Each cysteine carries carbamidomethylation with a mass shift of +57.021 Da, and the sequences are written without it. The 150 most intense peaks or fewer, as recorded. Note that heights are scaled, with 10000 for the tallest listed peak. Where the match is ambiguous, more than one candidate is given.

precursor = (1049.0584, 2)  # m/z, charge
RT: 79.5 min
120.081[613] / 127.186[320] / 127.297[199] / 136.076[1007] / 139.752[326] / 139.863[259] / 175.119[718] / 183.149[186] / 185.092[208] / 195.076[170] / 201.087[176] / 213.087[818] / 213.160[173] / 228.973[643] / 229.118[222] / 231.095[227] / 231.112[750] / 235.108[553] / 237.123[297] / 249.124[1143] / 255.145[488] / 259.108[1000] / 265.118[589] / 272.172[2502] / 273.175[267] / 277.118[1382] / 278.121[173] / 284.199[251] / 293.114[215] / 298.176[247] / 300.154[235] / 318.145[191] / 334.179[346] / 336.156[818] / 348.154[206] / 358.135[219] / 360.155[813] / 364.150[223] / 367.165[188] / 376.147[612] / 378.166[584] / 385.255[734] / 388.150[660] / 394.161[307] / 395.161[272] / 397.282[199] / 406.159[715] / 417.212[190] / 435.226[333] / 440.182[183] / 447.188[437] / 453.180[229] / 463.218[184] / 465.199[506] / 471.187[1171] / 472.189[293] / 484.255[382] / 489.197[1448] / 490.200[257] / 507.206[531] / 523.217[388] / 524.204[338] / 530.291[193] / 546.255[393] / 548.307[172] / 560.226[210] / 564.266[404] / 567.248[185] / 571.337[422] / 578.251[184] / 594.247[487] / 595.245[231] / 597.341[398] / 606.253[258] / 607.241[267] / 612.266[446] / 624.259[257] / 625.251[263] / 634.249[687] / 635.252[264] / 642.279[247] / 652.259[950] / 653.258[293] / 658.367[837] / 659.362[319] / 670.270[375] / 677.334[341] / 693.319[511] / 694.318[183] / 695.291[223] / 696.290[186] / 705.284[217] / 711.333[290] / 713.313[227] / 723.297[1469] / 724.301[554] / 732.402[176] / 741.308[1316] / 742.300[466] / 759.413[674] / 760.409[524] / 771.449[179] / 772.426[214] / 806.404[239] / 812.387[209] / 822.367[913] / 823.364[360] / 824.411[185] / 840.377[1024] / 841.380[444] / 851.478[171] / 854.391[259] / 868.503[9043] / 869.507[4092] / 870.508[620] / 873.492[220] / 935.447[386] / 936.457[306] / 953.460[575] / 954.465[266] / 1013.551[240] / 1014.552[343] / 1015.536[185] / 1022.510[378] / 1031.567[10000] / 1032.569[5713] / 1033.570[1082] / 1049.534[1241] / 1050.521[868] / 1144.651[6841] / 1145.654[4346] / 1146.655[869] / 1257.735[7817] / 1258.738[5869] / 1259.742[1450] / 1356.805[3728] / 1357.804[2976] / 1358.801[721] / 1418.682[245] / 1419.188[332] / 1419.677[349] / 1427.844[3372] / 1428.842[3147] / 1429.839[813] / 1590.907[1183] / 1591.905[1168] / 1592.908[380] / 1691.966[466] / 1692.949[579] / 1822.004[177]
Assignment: EFETYAVLLYPISWIPR [confident]
Molecular formula: C103H149N21O26
Theoretical neutral mass: 2096.0983 Da
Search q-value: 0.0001
Precursor neutral mass: 2096.102 Da
Order not shown by the fragments: E1-F2
Matched peaks: {"120.081": "imm F", "136.076": "imm Y", "175.119": "y1", "213.087": "int(ET-H2O)", "213.160": "int(VL)", "231.095": "int(ET)", "235.108": "int(YA)", "237.123": "int(TY-CO)", "249.124": "a2", "255.145": "y2-NH3", "259.108": "b2-H2O", "265.118": "int(TY)", "272.172": "y2", "273.175": "y2 isotope", "277.118": "b2", "278.121": "b2 isotope", "284.199": "int(AVL)", "298.176": "int(PIS)", "318.145": "int(TYA-H2O)", "334.179": "int(YAV)", "336.156": "int(TYA)", "376.147": "int(ETY-H2O)", "378.166": "a3", "385.255": "y3", "388.150": "b3-H2O", "394.161": "int(ETY)", "397.282": "int(AVLL)", "406.159": "b3", "435.226": "int(TYAV)", "465.199": "int(ETYA)", "484.255": "int(PISW)", "489.197": "b4-H2O", "490.200": "b4-H2O isotope", "507.206": "b4", "571.337": "y4", "597.341": "int(PISWI)", "642.279": "a5", "652.259": "b5-H2O", "653.258": "b5-H2O isotope", "658.367": "y5", "670.270": "b5", "713.313": "a6", "723.297": "b6-H2O", "724.301": "b6-H2O isotope", "741.308": "b6", "771.449": "y6", "812.387": "a7", "822.367": "b7-H2O", "823.364": "b7-H2O isotope", "840.377": "b7", "841.380": "b7 isotope", "851.478": "y7-NH3", "868.503": "y7", "869.507": "y7 isotope", "870.508": "y7 2nd isotope", "935.447": "b8-H2O", "936.457": "b8-H2O isotope", "953.460": "b8", "954.465": "b8 isotope", "1013.551": "y8-H2O", "1031.567": "y8", "1032.569": "y8 isotope", "1033.570": "y8 2nd isotope", "1144.651": "y9", "1145.654": "y9 isotope", "1146.655": "y9 2nd isotope", "1257.735": "y10", "1258.738": "y10 isotope", "1259.742": "y10 2nd isotope", "1356.805": "y11", "1357.804": "y11 isotope", "1358.801": "y11 2nd isotope", "1427.844": "y12", "1428.842": "y12 isotope", "1429.839": "y12 2nd isotope", "1590.907": "y13", "1591.905": "y13 isotope", "1592.908": "y13 2nd isotope", "1691.966": "y14"}

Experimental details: Conditions of this sample: organism: Metallosphaera javensis; material: whole cells; treatment: none (host monoculture). Peptides were generated by digestion with trypsin. Data were collected with HCD fragmentation on Orbitrap Exploris 480.